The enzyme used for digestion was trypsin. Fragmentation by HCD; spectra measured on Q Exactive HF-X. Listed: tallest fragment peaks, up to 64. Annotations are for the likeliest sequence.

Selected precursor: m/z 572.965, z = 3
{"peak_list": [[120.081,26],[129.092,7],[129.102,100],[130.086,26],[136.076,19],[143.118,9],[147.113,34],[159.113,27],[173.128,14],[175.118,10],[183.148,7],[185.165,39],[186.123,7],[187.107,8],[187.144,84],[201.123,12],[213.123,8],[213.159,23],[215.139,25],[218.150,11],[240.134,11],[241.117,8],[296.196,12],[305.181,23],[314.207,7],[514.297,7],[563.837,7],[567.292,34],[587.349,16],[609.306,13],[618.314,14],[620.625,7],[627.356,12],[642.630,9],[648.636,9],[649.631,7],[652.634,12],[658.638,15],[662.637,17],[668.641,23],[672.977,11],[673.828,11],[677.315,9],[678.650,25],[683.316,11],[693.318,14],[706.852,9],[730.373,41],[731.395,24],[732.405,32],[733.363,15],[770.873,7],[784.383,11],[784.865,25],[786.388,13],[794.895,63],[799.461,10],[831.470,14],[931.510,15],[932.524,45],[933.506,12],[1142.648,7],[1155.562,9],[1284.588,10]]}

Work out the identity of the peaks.
y1-H2O 129.102
y1-NH3 130.086
immonium Y 136.076
y1 147.113
y2-NH3 201.123
y2 218.150
b2-H2O 240.134
b2-NH3 241.117
y3 305.181
parent-NH3+++ 567.292
y10++ 609.306
y11++ 673.828
b11++ 706.852
y12++ 730.373
y13-NH3++ 786.388
y13++ 794.895

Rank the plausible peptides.
KELETLRTYYDSAK - 0.99

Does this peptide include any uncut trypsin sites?
2, C-terminal to K1 and R7.

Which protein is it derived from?
Uveal autoantigen with coiled-coil domains and ankyrin repeats (Uaca, Q8CGB3), residues 449 to 462.

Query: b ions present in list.
b11.